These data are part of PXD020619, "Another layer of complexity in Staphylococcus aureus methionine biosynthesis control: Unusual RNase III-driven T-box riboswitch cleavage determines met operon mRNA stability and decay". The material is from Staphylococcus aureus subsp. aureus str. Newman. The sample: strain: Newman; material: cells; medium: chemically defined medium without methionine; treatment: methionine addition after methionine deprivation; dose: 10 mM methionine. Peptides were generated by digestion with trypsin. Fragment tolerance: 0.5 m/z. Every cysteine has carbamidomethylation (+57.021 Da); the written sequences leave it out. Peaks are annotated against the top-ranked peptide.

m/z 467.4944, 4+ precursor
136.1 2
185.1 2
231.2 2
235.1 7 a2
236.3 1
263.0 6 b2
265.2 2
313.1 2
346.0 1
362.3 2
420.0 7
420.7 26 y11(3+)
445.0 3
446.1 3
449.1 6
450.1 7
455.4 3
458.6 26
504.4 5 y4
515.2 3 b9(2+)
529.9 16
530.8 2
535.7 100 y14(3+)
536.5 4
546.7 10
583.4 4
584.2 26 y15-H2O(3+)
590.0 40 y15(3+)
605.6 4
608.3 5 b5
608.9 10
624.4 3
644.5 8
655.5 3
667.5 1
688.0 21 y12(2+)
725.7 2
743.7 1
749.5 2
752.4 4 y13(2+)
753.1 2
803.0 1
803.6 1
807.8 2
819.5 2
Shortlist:
1) VYTEDGK(+8)IDNGYIHVK(+8) (confidence 99%)
Modified residues: a heavy SILAC label on K7 and a heavy SILAC label on K16 | Chemical formula: C71[13C]12H127N17[15N]4O27 | Error: -0.5 ppm | Bond coverage: 7 of 15 | From protein: N-acetylglucosamine-6-phosphate deacetylase (nagA, A0A0H3K7G5) | Precursor neutral mass: 1865.948 Da | Order not fixed by the main ion series: G6-D9, N10-Y12, I13-K16